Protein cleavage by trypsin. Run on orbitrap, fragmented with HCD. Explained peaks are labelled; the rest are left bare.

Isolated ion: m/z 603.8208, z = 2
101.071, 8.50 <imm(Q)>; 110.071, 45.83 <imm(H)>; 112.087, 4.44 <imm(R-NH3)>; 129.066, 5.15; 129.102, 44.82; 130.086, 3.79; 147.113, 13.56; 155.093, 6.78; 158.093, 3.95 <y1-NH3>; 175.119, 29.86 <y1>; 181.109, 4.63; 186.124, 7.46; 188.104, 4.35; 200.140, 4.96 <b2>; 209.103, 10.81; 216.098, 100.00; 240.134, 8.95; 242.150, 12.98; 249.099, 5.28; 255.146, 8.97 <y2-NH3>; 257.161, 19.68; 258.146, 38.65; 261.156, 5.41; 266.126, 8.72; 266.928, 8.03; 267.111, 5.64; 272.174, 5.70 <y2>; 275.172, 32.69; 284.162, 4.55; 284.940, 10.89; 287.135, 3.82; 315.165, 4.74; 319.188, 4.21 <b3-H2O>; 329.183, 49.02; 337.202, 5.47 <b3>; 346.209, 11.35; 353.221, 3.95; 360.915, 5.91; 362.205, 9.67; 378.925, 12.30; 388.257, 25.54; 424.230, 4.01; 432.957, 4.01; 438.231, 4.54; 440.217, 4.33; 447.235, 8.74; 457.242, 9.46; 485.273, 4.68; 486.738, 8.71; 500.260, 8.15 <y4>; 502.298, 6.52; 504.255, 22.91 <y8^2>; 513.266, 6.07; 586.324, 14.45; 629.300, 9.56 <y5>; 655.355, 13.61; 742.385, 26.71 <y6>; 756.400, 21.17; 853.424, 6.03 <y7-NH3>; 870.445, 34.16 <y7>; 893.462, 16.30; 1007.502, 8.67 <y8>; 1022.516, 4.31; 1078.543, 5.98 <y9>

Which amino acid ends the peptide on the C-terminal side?
Residue: arginine (R).

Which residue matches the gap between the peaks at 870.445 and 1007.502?
gap=137.057; residue=histidine (H); residue mass=137.059

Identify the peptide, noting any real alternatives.
KAHQIENNPR
Chance of being right: 99%

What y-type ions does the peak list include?
y1, y2, y4, y5, y6, y7, y8 and y9.

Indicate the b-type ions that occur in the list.
b2 and b3.

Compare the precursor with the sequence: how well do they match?
Since the calculated m/z is 603.8205, the error works out to +0.4 ppm.